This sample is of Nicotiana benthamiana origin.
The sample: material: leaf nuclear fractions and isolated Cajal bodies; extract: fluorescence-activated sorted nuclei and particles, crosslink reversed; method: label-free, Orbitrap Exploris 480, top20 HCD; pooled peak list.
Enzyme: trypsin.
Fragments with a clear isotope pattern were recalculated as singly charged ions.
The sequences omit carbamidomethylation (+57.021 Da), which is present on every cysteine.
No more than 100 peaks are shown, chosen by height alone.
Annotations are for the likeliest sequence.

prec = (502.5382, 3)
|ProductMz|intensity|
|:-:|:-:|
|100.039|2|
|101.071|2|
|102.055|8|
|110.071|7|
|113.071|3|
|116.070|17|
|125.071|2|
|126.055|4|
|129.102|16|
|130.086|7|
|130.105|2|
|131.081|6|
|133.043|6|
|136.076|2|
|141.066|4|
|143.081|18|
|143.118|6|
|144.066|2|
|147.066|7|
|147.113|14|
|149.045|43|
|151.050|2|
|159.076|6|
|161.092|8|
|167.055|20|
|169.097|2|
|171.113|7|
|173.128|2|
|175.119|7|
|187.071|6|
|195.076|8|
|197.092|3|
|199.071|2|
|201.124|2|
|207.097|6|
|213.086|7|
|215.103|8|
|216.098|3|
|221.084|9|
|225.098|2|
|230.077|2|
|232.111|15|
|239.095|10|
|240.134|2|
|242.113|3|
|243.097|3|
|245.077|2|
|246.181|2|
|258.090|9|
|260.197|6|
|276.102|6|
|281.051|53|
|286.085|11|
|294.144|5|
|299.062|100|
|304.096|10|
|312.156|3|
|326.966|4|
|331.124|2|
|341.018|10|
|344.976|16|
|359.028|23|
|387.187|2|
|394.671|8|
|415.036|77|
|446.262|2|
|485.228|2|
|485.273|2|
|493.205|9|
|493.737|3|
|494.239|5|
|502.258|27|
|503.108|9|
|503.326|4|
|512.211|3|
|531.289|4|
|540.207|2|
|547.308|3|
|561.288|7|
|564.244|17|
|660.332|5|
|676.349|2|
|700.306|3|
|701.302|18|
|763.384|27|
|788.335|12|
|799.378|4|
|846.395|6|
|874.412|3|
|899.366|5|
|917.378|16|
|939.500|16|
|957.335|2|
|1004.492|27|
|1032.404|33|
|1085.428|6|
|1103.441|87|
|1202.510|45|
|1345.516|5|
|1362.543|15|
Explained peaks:
1103.441  y10
1202.510  y11
1032.404  y9
701.302  y6
116.070  a1
564.244  y5
917.378  y8
129.102  y1-H2O
1362.543  y12
147.113  y1
788.335  y7
286.085  b2-H2O
304.096  b2
493.205  y4
102.055  E immonium
394.671  y7++
130.086  y1-NH3
110.071  H immonium
133.043  C(cam) immonium
1085.428  y10-H2O
276.102  a2
1345.516  y12-NH3
899.366  y8-H2O
144.066  b1
130.105  y1-H2O 13C
Sequence: (ac)-TCVADESHAGCEK
Estimated probability: 0.85
Could also be: none of these, 0.15
Mods: acetylation on the N-terminus
Chemical formula: C58H92N18O25S2
Monoisotopic mass: 1504.5922 Da
Matched intensity: 35%
Bonds covered: 10 of 12
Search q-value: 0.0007
Source protein: Albumin (ALB, P02769)
Order taken from the database: G10-E12